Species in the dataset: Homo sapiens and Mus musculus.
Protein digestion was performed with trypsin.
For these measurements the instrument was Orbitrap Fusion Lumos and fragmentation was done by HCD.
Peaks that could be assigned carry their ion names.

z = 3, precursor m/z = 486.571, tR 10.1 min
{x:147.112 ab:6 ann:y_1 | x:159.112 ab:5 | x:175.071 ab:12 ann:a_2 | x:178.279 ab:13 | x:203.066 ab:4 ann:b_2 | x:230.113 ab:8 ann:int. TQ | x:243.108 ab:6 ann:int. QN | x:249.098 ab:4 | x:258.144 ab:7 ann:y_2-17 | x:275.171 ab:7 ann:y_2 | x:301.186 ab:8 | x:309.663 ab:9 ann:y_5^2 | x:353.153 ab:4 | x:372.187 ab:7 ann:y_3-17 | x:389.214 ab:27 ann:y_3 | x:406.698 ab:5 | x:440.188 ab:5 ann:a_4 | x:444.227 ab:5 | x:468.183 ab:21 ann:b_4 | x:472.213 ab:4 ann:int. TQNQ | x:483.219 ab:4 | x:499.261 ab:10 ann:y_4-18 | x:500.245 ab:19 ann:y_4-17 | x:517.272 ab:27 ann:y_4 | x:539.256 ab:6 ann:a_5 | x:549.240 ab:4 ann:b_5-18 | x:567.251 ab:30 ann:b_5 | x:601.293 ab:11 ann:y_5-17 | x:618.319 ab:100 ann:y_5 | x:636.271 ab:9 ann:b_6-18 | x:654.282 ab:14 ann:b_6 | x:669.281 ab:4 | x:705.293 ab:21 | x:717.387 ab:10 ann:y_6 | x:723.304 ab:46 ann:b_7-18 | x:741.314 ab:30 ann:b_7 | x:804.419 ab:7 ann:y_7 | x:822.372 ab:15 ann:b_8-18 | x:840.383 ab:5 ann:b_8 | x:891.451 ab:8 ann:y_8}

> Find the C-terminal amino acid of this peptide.
Lysine, written K.

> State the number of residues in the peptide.
13 residues in total.

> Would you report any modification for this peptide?
No, nothing to report.

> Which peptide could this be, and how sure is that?
DSQHVSSVTQNQK
Confidence in the match: 99%
Other possibilities: none

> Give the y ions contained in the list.
y1, y2, y3, y4, y5, y6, y7 and y8.

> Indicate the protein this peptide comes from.
AF4/FMR2 family member 1 (AFF1, P51825, Homo sapiens), residues 391 to 403.

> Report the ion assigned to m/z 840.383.
The annotation at m/z 840.383 is b_8, which stands for the first 8 residues (DSQHVSSV), charge 1+.